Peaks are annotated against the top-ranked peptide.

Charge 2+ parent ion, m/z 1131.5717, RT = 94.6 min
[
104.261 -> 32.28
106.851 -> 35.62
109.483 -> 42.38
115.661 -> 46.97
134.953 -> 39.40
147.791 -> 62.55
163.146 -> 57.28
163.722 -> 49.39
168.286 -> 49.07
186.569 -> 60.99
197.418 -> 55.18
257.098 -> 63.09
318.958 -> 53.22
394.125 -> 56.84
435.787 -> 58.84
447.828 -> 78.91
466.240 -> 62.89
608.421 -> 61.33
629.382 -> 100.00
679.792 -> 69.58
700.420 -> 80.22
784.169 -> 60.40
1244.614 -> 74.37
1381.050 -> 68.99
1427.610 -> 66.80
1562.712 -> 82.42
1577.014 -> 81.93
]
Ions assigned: 466.240 -> y3 +YQR, 1562.712 -> y13, 629.382 -> b4, 700.420 -> b5 +A, 1244.614 -> b10
Top hit: [TMT6plex]-GQLTAPAC[Carbamidomethyl]SEVPLQDYQR, probability 0.60; alternatively none of these, probability 0.40
Observed mass: 2261.129 Da

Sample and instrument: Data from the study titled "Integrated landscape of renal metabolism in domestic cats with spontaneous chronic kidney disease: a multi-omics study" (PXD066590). The sample was obtained from Felis catus. Conditions of this sample: material: kidney cortex. Protease used: trypsin. Spectra were acquired on Orbitrap Fusion Lumos.